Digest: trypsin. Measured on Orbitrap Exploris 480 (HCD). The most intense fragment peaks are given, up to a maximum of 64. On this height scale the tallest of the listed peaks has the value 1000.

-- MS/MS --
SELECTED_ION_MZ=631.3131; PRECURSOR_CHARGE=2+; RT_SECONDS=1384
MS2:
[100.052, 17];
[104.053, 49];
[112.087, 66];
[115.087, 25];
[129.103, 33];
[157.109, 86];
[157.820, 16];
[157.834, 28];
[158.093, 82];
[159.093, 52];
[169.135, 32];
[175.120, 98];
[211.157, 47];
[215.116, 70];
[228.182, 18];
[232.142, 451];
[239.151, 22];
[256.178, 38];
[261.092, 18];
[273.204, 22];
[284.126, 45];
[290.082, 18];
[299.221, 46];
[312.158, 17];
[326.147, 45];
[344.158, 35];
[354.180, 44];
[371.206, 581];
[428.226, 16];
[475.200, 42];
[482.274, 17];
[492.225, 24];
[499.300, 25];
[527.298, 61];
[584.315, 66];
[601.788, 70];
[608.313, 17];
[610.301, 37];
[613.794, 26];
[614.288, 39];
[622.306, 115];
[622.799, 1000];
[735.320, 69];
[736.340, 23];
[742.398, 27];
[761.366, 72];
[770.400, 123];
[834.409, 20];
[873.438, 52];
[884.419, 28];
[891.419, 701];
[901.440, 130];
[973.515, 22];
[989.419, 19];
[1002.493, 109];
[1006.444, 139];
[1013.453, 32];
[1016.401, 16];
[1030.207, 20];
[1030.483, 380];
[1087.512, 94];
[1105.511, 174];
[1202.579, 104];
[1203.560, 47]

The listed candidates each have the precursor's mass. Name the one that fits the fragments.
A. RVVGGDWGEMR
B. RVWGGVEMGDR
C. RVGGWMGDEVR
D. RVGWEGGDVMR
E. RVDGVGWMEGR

E, peptide RVDGVGWMEGR.

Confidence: 99%
What each peak is: 104.053 is immonium M, 112.087 is immonium R-NH3, 157.109 is y1-H2O, 158.093 is y1-NH3, 159.093 is immonium W, 175.120 is y1, 215.116 is y2-NH3, 228.182 is a2, 232.142 is y2, 239.151 is b2-NH3, 256.178 is b2, 261.092 is ME internal, 344.158 is y3-NH3, 354.180 is b3-NH3, 371.206 is b3, 428.226 is b4, 475.200 is y4-NH3, 492.225 is y4, 499.300 is a5, 527.298 is b5, 584.315 is b6, 622.306 is precursor-H2O^2+, 622.799 is precursor-NH3^2+, 735.320 is y6, 742.398 is a7, 770.400 is b7, 834.409 is y7, 873.438 is a8, 884.419 is b8-NH3, 891.419 is y8, 901.440 is b8, 989.419 is y9-NH3, 1002.493 is a9, 1006.444 is y9, 1013.453 is b9-NH3, 1030.483 is b9, 1087.512 is b10, 1105.511 is y10